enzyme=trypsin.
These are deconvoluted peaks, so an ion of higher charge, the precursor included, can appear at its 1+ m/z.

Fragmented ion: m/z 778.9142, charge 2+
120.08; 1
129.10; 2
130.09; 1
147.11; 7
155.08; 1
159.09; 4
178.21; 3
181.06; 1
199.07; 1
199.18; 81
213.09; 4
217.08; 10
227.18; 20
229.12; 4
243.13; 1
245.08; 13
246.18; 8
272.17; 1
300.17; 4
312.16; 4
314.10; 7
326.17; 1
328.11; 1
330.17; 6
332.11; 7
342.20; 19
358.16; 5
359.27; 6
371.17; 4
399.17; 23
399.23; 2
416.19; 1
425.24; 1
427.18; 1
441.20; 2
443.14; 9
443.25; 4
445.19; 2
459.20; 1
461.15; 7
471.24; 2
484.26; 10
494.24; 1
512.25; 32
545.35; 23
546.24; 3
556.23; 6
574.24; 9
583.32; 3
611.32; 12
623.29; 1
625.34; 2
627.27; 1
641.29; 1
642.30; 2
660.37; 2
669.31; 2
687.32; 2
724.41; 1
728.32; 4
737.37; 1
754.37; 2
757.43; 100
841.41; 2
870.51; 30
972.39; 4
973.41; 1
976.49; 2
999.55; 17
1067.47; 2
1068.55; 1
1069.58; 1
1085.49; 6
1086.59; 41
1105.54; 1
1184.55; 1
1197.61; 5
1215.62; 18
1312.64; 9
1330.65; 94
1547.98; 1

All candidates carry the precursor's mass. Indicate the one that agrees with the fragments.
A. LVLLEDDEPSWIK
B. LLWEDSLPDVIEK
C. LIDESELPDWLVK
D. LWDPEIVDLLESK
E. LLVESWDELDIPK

Which one? C, LIDESELPDWLVK. Number of matched b and y ions: 1 for A, 3 for B, 15 for C, 5 for D and 3 for E.

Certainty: almost certain, 99%
Ion assignments:
y1: 147.11
y2: 246.18
y3: 359.27
y4: 545.35
y5: 660.37
y6: 757.43
y7: 870.51
y8: 999.55
y9: 1086.59
y10: 1215.62
y11: 1330.65
b2: 227.18
b3: 342.20
b4: 471.24
b6: 687.32
y1-H2O: 129.10
y1-NH3: 130.09
y10-H2O: 1197.61
y11-H2O: 1312.64
b6-H2O: 669.31
a2: 199.18
a4: 443.25
internal-ES-H2O: 199.07
internal-PD: 213.09
internal-ES: 217.08
internal-ID: 229.12
internal-EL: 243.13
internal-DE: 245.08
internal-WL-CO: 272.17
internal-WL: 300.17
internal-SEL-H2O: 312.16
internal-DES-H2O: 314.10
internal-SEL: 330.17
internal-DES: 332.11
internal-IDE: 358.16
internal-PDW: 399.17
internal-IDES: 445.19
internal-DESE: 461.15
internal-LPDW: 512.25
internal-PDWLV: 611.32
immonium W: 159.09